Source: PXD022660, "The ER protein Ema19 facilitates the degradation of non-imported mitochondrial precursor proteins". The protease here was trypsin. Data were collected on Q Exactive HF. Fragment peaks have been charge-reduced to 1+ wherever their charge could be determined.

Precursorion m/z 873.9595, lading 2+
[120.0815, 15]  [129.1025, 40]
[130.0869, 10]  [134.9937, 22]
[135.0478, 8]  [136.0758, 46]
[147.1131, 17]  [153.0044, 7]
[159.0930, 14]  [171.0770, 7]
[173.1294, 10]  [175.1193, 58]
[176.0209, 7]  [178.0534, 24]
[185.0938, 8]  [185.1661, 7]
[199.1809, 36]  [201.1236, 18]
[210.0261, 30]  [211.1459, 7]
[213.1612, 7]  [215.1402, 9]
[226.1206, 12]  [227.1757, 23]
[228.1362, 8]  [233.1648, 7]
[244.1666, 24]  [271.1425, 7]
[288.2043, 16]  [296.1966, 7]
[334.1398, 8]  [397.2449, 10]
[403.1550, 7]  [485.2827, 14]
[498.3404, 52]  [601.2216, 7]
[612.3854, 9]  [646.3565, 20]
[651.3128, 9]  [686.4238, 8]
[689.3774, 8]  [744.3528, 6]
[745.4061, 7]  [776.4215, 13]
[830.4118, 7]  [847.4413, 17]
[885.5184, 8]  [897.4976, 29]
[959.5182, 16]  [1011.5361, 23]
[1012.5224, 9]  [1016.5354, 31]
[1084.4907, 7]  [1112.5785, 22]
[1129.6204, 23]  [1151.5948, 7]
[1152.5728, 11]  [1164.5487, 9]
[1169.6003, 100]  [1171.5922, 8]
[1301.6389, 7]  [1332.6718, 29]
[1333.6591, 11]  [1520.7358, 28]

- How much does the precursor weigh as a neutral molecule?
  1745.904 Da, found by subtracting 1.00728 from the m/z and multiplying the difference by 2.

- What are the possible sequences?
  LLSTYGTNGNNNPLLR - confident, 99%

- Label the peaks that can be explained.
  1169.6003	y11
175.1193	y1
498.3404	y4
136.0758	imm(Y)
199.1809	a2
1332.6718	y12
897.4976	y8
1520.7358	y14
1011.5361	y9
227.1757	b2
1112.5785	y10
201.1236	LS internal
288.2043	y2
1152.5728	y11-NH3
397.2449	b4-H2O
173.1294	LS-CO internal
612.3854	y5
1151.5948	y11-H2O
211.1459	PL internal
296.1966	b3-H2O

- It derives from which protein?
  Fork head protein homolog 1 (FKH1, P40466, Saccharomyces cerevisiae), residues 189 to 204.